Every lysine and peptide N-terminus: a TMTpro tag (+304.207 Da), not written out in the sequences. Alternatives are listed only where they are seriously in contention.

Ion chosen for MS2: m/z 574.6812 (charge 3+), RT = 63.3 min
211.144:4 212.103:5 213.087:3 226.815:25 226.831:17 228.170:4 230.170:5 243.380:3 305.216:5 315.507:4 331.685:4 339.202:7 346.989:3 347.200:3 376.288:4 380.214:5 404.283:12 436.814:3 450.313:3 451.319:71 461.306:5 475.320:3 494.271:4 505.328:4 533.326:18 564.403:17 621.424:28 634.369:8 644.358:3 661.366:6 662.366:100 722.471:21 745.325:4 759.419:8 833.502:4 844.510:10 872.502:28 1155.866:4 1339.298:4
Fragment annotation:
- b3, 662.366
- y1, 451.319
- b5, 872.502
- y3, 621.424
- y4, 722.471
- b2, 533.326
- y2, 564.403
- b1, 404.283
- a5, 844.510
- a3, 634.369
- b4, 759.419
- internal-PLQ, 339.202
- tag ion, 305.216
- internal-PL, 211.144
- a1, 376.288
- y5-NH3, 833.502
- a2, 505.328
- b3-H2O, 644.358
Best match: VEEPLQTGIK
Conf.: near certain
Also possible: n/a
Molecular formula: C65[13C]14H134N14[15N]4O23
Backbone bonds with an ion: 9 of 9
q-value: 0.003
Taxon: Bdellovibrio bacteriovorus
Specificity: one end was not made by the enzyme

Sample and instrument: Peptides were produced with trypsin as the protease. Acquired on Orbitrap Fusion Lumos.